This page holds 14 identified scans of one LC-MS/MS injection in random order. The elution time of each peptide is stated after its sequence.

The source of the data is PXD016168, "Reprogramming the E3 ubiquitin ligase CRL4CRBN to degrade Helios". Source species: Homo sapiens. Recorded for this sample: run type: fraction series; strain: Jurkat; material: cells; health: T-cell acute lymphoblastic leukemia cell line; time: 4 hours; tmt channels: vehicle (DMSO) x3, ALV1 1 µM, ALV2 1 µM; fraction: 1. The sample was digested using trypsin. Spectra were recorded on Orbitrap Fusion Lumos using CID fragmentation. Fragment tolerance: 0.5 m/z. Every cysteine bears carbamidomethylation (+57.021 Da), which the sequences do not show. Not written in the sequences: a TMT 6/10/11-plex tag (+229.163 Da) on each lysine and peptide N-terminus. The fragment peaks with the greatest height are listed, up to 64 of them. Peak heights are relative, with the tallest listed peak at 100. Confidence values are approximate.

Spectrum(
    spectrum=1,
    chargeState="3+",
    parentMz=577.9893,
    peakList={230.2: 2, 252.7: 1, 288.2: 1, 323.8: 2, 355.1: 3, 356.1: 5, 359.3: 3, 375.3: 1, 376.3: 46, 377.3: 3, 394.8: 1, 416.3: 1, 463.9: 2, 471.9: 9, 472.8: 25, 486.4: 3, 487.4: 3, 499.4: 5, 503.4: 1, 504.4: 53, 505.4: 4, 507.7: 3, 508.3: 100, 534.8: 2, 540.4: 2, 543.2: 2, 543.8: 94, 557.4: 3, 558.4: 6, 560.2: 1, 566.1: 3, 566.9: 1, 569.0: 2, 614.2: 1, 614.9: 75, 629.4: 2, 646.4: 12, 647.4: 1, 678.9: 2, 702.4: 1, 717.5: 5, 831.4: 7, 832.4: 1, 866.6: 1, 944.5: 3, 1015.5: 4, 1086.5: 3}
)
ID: DDLEELAAAAQK
How sure: very strong
Labelled peaks: y1 376.3 | y2 504.4 | y4 646.4 | y4²⁺ 323.8 | y5 717.5 | b4 702.4 | b5 831.4 | b6 944.5 | b6²⁺ 472.8 | b7 1015.5 | b7²⁺ 508.3 | b8 1086.5 | b8²⁺ 543.8 | b10²⁺ 614.9 | b11²⁺ 678.9 | y2-H2O 486.4 | y2-NH3 487.4 | y3-H2O 557.4 | y3-NH3 558.4 | y4-NH3 629.4 | b6-H2O²⁺ 463.9 | b7-H2O²⁺ 499.4 | b8-H2O²⁺ 534.8 | y1 iso1 377.3 | y2 iso1 505.4 | y4 iso1 647.4 | b5 iso1 832.4
Recorded at 124.1 min

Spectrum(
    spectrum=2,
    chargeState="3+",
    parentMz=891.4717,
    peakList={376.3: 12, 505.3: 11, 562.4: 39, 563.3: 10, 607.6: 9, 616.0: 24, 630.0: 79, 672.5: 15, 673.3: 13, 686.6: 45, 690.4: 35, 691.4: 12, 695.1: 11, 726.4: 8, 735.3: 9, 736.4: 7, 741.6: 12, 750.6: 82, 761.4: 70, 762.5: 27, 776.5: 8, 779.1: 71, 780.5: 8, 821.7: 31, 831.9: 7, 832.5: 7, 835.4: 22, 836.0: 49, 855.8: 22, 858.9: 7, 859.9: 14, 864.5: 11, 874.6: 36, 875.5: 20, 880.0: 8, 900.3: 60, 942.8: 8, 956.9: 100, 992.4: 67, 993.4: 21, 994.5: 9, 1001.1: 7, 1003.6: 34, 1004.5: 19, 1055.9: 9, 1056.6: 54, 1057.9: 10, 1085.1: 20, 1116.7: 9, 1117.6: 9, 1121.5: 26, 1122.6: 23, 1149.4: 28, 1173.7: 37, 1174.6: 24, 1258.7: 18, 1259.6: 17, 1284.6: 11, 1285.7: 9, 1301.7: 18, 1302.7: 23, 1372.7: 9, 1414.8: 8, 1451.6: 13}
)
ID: TFQEEEQHLQGLEIAQGEK
How sure: very strong
Labelled peaks: y1 376.3 | y2 505.3 | y3 562.4 | y4 690.4 | y5 761.4 | y6 874.6 | y7 1003.6 | y8 1116.7 | y9 1173.7 | y10 1301.7 | y11 1414.8 | y12²⁺ 776.5 | b4 735.3 | b5 864.5 | b7 1121.5 | b8 1258.7 | b8²⁺ 630.0 | b9²⁺ 686.6 | b10²⁺ 750.6 | b11²⁺ 779.1 | b12²⁺ 835.4 | b13²⁺ 900.3 | b14²⁺ 956.9 | b15²⁺ 992.4 | b16²⁺ 1055.9 | b18²⁺ 1149.4 | y4-H2O 672.5 | y3 iso1 563.3 | y4 iso1 691.4 | y5 iso1 762.5 | y6 iso1 875.5 | y7 iso1 1004.5 | b7 iso1 1122.6 | y9 iso1 1174.6 | b8 iso1 1259.6
Recorded at 109.9 min

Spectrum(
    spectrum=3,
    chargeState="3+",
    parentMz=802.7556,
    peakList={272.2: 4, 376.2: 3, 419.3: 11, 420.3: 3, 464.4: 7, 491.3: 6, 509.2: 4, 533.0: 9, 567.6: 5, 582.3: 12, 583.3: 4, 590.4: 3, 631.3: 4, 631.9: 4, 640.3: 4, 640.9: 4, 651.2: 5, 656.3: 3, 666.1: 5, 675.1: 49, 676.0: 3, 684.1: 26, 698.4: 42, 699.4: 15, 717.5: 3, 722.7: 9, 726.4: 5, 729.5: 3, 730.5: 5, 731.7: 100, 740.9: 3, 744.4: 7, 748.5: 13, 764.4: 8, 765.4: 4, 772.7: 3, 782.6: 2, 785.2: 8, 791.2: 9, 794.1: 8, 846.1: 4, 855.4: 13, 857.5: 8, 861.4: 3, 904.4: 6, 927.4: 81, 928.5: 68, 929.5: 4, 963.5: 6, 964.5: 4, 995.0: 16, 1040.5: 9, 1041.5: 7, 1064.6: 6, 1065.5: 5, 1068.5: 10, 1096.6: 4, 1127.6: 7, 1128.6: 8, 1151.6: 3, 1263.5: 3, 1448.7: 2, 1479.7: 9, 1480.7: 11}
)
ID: EEPLPPATSQSIPTFYFPR
How sure: very strong
Labelled peaks: y2 272.2 | y3 419.3 | y4 582.3 | y5 729.5 | y7 927.4 | y7²⁺ 464.4 | y8 1040.5 | y9 1127.6 | y12²⁺ 722.7 | y15²⁺ 855.4 | b4 698.4 | b7 963.5 | b8 1064.6 | b8²⁺ 533.0 | b9 1151.6 | b10²⁺ 640.3 | b11²⁺ 684.1 | b12 1479.7 | b17²⁺ 1068.5 | b11-H2O²⁺ 675.1 | b12-H2O²⁺ 731.7 | y3 iso1 420.3 | y4 iso1 583.3 | b4 iso1 699.4 | b7 iso1 964.5 | b8 iso1 1065.5
Recorded at 182.0 min

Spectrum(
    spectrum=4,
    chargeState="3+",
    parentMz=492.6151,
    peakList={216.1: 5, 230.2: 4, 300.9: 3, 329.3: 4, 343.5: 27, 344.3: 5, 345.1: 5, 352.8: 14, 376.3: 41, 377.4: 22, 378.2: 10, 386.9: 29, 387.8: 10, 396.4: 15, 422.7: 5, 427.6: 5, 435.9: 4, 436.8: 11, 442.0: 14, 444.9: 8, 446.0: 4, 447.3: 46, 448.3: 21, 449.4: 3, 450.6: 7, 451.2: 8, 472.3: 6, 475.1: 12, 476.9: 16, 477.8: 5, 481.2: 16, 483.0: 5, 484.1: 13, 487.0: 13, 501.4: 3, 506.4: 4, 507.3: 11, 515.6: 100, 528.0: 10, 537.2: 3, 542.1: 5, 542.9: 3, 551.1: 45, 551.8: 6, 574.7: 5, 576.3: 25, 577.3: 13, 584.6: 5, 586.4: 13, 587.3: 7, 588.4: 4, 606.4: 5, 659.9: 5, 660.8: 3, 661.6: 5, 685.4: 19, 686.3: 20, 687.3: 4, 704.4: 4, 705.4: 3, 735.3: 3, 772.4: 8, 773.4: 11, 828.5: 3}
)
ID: MPQVSQEAK
How sure: very strong
Labelled peaks: y1 376.3 | y2 447.3 | y3 576.3 | y4 704.4 | y4²⁺ 352.8 | y5²⁺ 396.4 | b3 586.4 | b4 685.4 | b4²⁺ 343.5 | b5 772.4 | b5²⁺ 386.9 | b7²⁺ 515.6 | b8²⁺ 551.1 | y4-H2O 686.3 | y5-H2O 773.4 | y6-H2O²⁺ 436.8 | b6-H2O²⁺ 442.0 | b3 iso1 587.3
Recorded at 42.3 min

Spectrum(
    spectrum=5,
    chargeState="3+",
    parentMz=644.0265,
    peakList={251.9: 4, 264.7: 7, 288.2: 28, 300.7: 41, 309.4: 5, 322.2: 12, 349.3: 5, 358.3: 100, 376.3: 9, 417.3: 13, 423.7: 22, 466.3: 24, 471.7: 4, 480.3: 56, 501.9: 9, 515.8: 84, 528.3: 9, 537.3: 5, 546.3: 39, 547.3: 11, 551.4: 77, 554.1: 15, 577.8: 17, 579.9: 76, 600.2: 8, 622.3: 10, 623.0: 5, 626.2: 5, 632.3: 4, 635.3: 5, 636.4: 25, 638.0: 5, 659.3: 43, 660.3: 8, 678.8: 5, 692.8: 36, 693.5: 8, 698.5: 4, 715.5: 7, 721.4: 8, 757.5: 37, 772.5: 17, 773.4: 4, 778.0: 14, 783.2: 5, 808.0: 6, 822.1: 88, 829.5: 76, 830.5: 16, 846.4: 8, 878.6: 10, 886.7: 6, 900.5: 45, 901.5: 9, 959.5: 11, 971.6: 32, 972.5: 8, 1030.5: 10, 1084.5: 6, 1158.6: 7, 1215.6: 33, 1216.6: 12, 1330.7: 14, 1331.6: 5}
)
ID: RVDDMLAAGLLEELR
How sure: very strong
Labelled peaks: y2 288.2 | y3 417.3 | y4 546.3 | y5 659.3 | y6 772.5 | y7 829.5 | y8 900.5 | y9 971.6 | y11 1215.6 | y12 1330.7 | b3²⁺ 300.7 | b4 715.5 | b5 846.4 | b5²⁺ 423.7 | b6 959.5 | b6²⁺ 480.3 | b7 1030.5 | b7²⁺ 515.8 | b8²⁺ 551.4 | b9 1158.6 | b9²⁺ 579.9 | b10²⁺ 636.4 | b11²⁺ 692.8 | b12²⁺ 757.5 | b13²⁺ 822.1 | b14²⁺ 878.6 | y4-H2O 528.3 | a1 358.3 | precursor-H2O³⁺ 638.0 | y4 iso1 547.3 | y5 iso1 660.3 | y6 iso1 773.4 | y7 iso1 830.5 | y8 iso1 901.5 | y9 iso1 972.5 | y11 iso1 1216.6 | y12 iso1 1331.6
Recorded at 185.7 min

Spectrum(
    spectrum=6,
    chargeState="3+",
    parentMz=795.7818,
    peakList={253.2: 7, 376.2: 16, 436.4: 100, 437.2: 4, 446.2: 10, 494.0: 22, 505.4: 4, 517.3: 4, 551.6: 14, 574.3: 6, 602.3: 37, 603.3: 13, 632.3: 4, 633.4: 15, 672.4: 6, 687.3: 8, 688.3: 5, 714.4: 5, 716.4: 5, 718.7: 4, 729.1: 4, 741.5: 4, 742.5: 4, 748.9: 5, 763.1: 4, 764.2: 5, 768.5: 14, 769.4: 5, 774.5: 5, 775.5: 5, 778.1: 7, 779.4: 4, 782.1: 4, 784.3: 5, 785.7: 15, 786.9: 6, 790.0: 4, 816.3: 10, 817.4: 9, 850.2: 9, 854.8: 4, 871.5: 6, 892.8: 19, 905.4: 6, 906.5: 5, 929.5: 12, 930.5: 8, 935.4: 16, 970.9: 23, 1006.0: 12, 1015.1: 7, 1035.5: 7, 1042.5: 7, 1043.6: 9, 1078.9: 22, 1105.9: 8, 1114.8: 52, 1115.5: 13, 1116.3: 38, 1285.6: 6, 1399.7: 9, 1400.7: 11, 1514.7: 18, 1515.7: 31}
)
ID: SEAGIELIIEDDIRPEK
How sure: very strong
Labelled peaks: y1 376.2 | y2 505.4 | y2²⁺ 253.2 | y3 602.3 | y5 871.5 | y5²⁺ 436.4 | y6²⁺ 494.0 | y7²⁺ 551.6 | y9²⁺ 672.4 | y10²⁺ 729.1 | y11²⁺ 785.7 | y12²⁺ 850.2 | y14²⁺ 935.4 | y15²⁺ 970.9 | y16²⁺ 1035.5 | b2 446.2 | b3 517.3 | b4 574.3 | b5 687.3 | b6 816.3 | b7 929.5 | b8 1042.5 | b11 1399.7 | b12 1514.7 | b14²⁺ 892.8 | b16²⁺ 1006.0 | y4-NH3 741.5 | b12-H2O²⁺ 748.9 | y3 iso1 603.3 | b7 iso1 930.5
Recorded at 167.8 min

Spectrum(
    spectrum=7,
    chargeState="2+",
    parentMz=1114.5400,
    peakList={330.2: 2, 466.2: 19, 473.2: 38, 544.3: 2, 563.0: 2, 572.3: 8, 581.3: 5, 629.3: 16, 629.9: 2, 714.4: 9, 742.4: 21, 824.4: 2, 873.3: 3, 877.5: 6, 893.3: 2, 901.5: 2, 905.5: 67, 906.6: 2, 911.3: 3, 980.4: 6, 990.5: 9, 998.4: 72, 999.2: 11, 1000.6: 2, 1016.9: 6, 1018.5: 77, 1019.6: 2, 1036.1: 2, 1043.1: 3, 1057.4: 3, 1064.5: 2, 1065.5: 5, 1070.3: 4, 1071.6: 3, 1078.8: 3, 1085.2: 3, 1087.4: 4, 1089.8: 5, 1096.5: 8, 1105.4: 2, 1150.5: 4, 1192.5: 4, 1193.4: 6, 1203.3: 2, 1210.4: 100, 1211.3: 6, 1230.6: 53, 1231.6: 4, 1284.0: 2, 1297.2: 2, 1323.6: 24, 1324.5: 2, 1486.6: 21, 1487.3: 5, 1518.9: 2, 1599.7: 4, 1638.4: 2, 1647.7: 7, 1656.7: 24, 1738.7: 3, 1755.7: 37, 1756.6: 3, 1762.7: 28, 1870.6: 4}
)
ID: GADVGLYIPDSSNEDQYR
How sure: very strong
Labelled peaks: y3 466.2 | y4 581.3 | y6 824.4 | y7 911.3 | y8 998.4 | y10 1210.4 | y11 1323.6 | y12 1486.6 | y13 1599.7 | y14 1656.7 | y15 1755.7 | b3 473.2 | b4 572.3 | b5 629.3 | b6 742.4 | b7 905.5 | b8 1018.5 | b10 1230.6 | b13 1518.9 | b14 1647.7 | b15 1762.7 | y7-H2O 893.3 | y8-H2O 980.4 | y9-NH3 1096.5 | y10-H2O 1192.5 | y10-NH3 1193.4 | y15-NH3 1738.7 | b8-H2O 1000.6 | a2 330.2 | a4 544.3 | a6 714.4 | a7 877.5 | a8 990.5 | b7 iso1 906.6 | y8 iso1 999.2 | b8 iso1 1019.6 | y10 iso1 1211.3 | b10 iso1 1231.6 | y11 iso1 1324.5 | y15 iso1 1756.6
Recorded at 102.7 min

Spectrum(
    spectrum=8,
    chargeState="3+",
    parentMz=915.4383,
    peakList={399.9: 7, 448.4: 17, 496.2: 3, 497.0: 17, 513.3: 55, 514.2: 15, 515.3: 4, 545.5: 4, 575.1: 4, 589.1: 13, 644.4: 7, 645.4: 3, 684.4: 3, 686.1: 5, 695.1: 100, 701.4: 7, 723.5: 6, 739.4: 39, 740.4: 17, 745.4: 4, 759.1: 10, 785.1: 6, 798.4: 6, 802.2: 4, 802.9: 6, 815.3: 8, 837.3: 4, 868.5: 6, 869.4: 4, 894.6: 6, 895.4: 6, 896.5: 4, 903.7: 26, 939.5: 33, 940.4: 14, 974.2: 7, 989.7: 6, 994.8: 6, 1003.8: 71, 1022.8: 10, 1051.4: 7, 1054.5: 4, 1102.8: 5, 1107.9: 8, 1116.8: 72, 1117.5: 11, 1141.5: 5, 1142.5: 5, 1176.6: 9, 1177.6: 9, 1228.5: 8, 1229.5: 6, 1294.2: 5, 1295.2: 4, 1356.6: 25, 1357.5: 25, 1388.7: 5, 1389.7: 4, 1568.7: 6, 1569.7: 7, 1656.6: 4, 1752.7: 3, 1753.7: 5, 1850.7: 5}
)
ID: REEGPPPPSPDGASSDAEPEPPSGR
How sure: very strong
Labelled peaks: y5 513.3 | y7 739.4 | y8 868.5 | y9 939.5 | y10 1054.5 | y11 1141.5 | y12 1228.5 | y14 1356.6 | y16 1568.7 | y16²⁺ 785.1 | y18 1752.7 | y21²⁺ 1022.8 | b3 644.4 | b4 701.4 | b5 798.4 | b5²⁺ 399.9 | b6 895.4 | b6²⁺ 448.4 | b7²⁺ 497.0 | b8²⁺ 545.5 | b9 1176.6 | b9²⁺ 589.1 | b11 1388.7 | b11²⁺ 695.1 | b12²⁺ 723.5 | b13²⁺ 759.1 | b14²⁺ 802.9 | b16²⁺ 903.7 | b18²⁺ 1003.8 | b20²⁺ 1116.8 | y5-NH3 496.2 | b4-NH3 684.4 | b16-H2O²⁺ 894.6 | b20-H2O²⁺ or b20-NH3²⁺ 1107.9 | y5 iso1 514.2 | b3 iso1 645.4 | y7 iso1 740.4 | y8 iso1 869.4 | b6 iso1 896.5 | y9 iso1 940.4 | y12 iso1 1229.5 | y14 iso1 1357.5 | b11 iso1 1389.7 | y16 iso1 1569.7
Recorded at 18.6 min

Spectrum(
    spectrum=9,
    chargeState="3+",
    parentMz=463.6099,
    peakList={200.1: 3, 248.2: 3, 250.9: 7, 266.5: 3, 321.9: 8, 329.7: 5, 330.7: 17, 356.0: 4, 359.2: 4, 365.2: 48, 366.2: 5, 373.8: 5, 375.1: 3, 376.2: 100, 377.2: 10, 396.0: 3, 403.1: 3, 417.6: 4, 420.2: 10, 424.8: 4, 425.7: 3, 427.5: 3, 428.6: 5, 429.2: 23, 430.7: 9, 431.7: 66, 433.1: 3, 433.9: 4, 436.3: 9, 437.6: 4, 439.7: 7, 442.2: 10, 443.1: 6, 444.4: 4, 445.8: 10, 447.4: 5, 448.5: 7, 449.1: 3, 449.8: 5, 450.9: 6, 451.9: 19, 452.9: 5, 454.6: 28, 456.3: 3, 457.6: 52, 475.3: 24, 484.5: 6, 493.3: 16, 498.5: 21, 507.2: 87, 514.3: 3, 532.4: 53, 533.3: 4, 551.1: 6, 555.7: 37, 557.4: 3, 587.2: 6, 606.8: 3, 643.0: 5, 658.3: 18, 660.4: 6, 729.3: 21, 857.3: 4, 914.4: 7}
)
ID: EVEAAQGVK
How sure: very strong
Labelled peaks: y1 376.2 | y2 475.3 | y3 532.4 | y4 660.4 | y4²⁺ 330.7 | b4 658.3 | b4²⁺ 329.7 | b5 729.3 | b5²⁺ 365.2 | b6 857.3 | b6²⁺ 429.2 | b7 914.4 | b8²⁺ 507.2 | y3-H2O 514.3 | b6-H2O²⁺ 420.2 | b8-H2O²⁺ 498.5 | y1 iso1 377.2 | y3 iso1 533.3
Recorded at 27.3 min

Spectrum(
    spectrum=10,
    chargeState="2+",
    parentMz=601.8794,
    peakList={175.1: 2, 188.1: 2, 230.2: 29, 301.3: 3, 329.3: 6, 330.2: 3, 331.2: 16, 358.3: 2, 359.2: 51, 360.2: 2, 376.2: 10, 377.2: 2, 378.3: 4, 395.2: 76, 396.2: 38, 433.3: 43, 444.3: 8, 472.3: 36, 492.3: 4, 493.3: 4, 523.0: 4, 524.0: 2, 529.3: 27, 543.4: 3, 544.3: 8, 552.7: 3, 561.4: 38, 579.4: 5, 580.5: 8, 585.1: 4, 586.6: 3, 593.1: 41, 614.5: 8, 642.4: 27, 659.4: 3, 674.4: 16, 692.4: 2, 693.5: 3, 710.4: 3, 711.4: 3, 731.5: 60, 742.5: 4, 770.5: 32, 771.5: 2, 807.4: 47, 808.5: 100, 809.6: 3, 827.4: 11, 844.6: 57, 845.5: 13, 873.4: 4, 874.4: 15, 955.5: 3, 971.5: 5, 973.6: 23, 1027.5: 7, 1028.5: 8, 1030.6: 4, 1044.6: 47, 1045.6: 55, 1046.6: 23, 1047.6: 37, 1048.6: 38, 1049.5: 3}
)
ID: ELGLQGK
How sure: very strong
Labelled peaks: y1 376.2 | y2 433.3 | y3 561.4 | y4 674.4 | y5 731.5 | y6 844.6 | b1 359.2 | b2 472.3 | b3 529.3 | b4 642.4 | b5 770.5 | b6 827.4 | y1-H2O 358.3 | y3-H2O 543.4 | y3-NH3 544.3 | a1 331.2 | a2 444.3 | a4 614.5 | a5 742.5 | precursor-H2O²⁺ 593.1 | b1 iso1 360.2 | y1 iso1 377.2 | b5 iso1 771.5 | y6 iso1 845.5
Recorded at 49.7 min

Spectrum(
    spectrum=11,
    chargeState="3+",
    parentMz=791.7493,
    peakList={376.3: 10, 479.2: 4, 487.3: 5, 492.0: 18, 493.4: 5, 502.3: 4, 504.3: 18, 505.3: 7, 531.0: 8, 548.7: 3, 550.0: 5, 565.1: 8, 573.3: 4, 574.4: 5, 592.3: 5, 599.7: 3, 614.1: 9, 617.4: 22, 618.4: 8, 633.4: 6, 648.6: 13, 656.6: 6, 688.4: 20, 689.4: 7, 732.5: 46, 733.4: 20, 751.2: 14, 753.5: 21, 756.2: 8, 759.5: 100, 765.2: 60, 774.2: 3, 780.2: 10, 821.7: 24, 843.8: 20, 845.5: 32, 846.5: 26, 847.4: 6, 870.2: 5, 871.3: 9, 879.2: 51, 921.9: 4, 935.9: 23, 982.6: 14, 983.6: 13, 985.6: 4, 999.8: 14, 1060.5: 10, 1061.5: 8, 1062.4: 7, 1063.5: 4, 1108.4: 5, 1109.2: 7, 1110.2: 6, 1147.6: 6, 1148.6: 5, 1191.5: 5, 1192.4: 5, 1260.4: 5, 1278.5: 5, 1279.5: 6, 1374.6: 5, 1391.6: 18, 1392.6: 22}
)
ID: SGQADGTSEESLHLDIQK
How sure: very strong
Labelled peaks: y1 376.3 | y2 504.3 | y3 617.4 | y4 732.5 | y5 845.5 | y6 982.6 | y6²⁺ 492.0 | y9²⁺ 656.6 | y13²⁺ 843.8 | b3 502.3 | b4 573.3 | b5 688.4 | b10 1191.5 | b11 1278.5 | b12 1391.6 | b13²⁺ 765.2 | b14²⁺ 821.7 | b15²⁺ 879.2 | b17²⁺ 999.8 | y2-NH3 487.3 | b12-NH3 1374.6 | y2 iso1 505.3 | y3 iso1 618.4 | b5 iso1 689.4 | y4 iso1 733.4
Recorded at 68.8 min

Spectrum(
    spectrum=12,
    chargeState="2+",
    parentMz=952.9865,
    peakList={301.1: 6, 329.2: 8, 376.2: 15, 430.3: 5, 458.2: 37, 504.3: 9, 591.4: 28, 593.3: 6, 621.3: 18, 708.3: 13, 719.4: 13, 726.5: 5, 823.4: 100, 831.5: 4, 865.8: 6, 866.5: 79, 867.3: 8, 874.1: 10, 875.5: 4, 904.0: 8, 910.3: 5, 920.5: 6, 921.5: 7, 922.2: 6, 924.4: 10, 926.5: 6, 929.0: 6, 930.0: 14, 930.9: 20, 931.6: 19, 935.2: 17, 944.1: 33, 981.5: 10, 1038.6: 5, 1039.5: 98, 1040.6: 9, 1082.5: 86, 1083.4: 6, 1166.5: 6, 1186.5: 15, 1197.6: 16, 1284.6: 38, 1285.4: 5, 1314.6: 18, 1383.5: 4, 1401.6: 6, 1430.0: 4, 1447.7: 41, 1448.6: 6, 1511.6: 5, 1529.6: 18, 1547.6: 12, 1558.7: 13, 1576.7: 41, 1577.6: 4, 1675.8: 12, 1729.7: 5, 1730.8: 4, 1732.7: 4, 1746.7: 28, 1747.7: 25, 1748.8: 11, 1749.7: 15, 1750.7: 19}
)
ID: VEYSDTDFQSQK
How sure: very strong
Labelled peaks: y1 376.2 | y2 504.3 | y3 591.4 | y4 719.4 | y5 866.5 | y6 981.5 | y7 1082.5 | y8 1197.6 | y9 1284.6 | y10 1447.7 | y11 1576.7 | b1 329.2 | b2 458.2 | b3 621.3 | b4 708.3 | b5 823.4 | b6 924.4 | b7 1039.5 | b8 1186.5 | b9 1314.6 | b10 1401.6 | b11 1529.6 | y11-H2O 1558.7 | b10-H2O 1383.5 | b11-H2O 1511.6 | a1 301.1 | a2 430.3 | a3 593.3 | precursor-H2O²⁺ 944.1 | y5 iso1 867.3 | b7 iso1 1040.6 | y7 iso1 1083.4 | y9 iso1 1285.4 | y10 iso1 1448.6 | y11 iso1 1577.6
Recorded at 58.4 min

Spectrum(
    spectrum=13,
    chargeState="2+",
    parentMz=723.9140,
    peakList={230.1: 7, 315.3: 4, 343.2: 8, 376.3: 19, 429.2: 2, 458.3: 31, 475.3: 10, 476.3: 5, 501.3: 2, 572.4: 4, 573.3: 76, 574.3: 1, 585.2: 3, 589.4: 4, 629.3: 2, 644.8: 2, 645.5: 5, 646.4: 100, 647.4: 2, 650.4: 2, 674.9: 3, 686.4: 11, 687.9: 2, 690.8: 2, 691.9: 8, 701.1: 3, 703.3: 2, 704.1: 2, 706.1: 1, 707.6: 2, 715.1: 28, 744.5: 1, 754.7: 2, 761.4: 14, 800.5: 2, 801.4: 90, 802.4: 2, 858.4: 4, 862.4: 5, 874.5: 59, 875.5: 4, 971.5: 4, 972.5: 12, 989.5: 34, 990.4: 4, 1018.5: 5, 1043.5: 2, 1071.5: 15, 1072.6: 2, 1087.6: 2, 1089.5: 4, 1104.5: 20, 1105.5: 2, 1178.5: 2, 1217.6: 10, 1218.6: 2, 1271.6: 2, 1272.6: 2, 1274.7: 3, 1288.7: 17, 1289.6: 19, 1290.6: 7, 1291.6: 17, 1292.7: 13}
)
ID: IDDIDGNVK
How sure: very strong
Labelled peaks: y1 376.3 | y2 475.3 | y3 589.4 | y4 646.4 | y5 761.4 | y6 874.5 | y7 989.5 | y8 1104.5 | b1 343.2 | b2 458.3 | b3 573.3 | b4 686.4 | b5 801.4 | b6 858.4 | b7 972.5 | b8 1071.5 | y3-NH3 572.4 | y7-H2O 971.5 | y8-NH3 1087.6 | a1 315.3 | precursor-H2O²⁺ 715.1 | b3 iso1 574.3 | y4 iso1 647.4 | b5 iso1 802.4 | y6 iso1 875.5 | y7 iso1 990.4 | b8 iso1 1072.6 | y8 iso1 1105.5
Recorded at 64.2 min

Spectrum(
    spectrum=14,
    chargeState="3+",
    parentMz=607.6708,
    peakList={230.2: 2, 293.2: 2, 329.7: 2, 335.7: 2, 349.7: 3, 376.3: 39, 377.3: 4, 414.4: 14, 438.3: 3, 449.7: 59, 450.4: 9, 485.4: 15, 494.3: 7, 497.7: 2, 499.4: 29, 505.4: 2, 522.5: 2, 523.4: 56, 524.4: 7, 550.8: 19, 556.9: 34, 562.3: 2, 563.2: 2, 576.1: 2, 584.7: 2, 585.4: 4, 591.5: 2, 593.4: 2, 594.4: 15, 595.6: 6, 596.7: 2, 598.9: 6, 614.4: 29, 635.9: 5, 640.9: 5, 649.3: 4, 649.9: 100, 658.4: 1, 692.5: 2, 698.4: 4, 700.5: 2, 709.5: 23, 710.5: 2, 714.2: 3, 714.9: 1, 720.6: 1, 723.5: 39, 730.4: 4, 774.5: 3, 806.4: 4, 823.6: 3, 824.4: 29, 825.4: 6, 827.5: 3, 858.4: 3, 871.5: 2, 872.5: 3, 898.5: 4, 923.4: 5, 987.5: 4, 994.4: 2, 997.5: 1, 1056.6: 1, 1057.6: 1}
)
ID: AHFLEAVDDAFK
How sure: very strong
Labelled peaks: y1 376.3 | y2 523.4 | y3 594.4 | y4 709.5 | y5 824.4 | y6 923.4 | y8²⁺ 562.3 | b2 438.3 | b3 585.4 | b3²⁺ 293.2 | b4 698.4 | b4²⁺ 349.7 | b5 827.5 | b5²⁺ 414.4 | b6 898.5 | b6²⁺ 449.7 | b7²⁺ 499.4 | b8²⁺ 556.9 | b9²⁺ 614.4 | b10²⁺ 649.9 | b11²⁺ 723.5 | y5-H2O 806.4 | b10-H2O²⁺ 640.9 | y1 iso1 377.3 | y2 iso1 524.4 | y4 iso1 710.5 | y5 iso1 825.4
Recorded at 141.0 min